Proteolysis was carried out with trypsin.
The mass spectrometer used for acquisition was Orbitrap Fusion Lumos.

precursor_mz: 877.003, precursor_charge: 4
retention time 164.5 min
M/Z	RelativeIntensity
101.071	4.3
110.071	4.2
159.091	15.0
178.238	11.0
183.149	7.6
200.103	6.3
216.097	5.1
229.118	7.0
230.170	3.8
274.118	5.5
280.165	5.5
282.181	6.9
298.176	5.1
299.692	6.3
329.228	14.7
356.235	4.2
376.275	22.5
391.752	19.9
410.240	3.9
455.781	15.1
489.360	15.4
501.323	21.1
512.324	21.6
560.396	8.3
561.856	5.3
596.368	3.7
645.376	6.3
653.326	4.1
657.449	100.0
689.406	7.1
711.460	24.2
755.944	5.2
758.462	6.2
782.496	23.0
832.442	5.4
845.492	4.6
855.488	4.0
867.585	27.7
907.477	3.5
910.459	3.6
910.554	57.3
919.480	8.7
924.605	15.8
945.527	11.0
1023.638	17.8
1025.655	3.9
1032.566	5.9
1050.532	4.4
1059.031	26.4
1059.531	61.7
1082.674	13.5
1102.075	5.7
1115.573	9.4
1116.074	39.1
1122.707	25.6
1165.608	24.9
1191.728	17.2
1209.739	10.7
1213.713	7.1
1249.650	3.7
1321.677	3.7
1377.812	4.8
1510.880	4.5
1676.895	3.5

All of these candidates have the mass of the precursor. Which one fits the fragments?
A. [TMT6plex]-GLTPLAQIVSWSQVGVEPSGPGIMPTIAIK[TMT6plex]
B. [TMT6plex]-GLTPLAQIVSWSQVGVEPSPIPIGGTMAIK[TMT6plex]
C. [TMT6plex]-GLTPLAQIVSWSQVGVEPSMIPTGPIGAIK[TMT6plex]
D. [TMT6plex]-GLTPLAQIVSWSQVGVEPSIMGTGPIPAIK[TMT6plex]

It is D, [TMT6plex]-GLTPLAQIVSWSQVGVEPSIMGTGPIPAIK[TMT6plex]. The counts of b and y ions that match are 12 for A, 12 for B, 13 for C and 19 for D.

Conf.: 0.99
Interpreted peaks:
ion	m/z
y1	376.28
y2	489.36
y3	560.40
y4	657.45
y4 2+	329.23
y6	867.59
y7	924.61
y8	1025.66
y9	1082.67
y10	1213.71
y13	1510.88
y13 2+	755.94
b3	501.32
b5	711.46
b6	782.50
b7	910.55
b8	1023.64
b9	1122.71
b10	1209.74
b10-H2O	1191.73
b11-H2O	1377.81
int AQ	200.10
int SQ	216.10
int VE	229.12
int SW	274.12
int PSI-H2O	280.17
int PLA	282.18
int PSI	298.18
int PLAQ	410.24
imm. Q	101.07
imm. W	159.09
tag ion	230.17